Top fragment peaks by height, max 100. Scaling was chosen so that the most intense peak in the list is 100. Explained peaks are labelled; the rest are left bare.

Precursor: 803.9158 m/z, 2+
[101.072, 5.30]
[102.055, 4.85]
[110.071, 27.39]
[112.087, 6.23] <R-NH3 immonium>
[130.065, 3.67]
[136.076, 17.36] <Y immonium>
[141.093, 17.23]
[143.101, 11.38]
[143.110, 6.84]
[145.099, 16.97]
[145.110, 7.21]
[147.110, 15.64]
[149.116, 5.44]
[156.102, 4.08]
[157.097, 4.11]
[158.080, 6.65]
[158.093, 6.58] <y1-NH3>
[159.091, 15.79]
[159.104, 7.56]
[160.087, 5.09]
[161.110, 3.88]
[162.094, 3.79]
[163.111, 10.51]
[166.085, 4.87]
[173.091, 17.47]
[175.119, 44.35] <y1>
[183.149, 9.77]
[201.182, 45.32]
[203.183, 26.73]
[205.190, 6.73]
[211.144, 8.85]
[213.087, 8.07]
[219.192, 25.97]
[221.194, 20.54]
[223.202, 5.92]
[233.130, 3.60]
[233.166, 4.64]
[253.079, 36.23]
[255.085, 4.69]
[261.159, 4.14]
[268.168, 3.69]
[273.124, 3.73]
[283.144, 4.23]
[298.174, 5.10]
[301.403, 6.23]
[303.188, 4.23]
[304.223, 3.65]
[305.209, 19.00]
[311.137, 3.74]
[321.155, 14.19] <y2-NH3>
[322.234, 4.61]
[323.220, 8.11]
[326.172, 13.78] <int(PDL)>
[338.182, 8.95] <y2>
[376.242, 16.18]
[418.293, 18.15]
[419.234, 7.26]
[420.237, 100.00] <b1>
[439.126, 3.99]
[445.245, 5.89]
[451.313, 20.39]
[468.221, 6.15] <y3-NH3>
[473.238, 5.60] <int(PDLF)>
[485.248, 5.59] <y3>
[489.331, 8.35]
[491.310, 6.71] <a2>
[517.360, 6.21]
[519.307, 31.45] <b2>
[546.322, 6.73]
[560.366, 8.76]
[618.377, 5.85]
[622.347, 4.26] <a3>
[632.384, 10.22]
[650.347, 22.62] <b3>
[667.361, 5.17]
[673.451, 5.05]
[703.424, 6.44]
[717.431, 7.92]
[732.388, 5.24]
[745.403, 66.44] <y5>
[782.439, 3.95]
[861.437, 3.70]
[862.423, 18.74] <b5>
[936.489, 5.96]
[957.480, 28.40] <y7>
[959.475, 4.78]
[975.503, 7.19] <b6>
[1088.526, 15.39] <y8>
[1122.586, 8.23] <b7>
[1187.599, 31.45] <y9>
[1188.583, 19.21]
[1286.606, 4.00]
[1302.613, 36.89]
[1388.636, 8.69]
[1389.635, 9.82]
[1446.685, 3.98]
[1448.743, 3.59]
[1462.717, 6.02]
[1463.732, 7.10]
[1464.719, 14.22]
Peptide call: [iTRAQ8plex]-DVMPDLFFYR 99%
PTMs: an iTRAQ 8-plex tag on the N-terminus
Monoisotopic mass: 1605.8168 Da
Precursor error: +0.2 ppm
Matched intensity: 38%
Bonds covered: 8 of 9
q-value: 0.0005
Stretches of unproven order: P4-D5

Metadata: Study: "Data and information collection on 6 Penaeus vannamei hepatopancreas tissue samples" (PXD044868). Source species: Penaeus vannamei. Experimental condition: material: hepatopancreas; treatment: white spot syndrome virus infection; time: 12 h post infection. The digestion used trypsin. Data were collected on Q Exactive HF.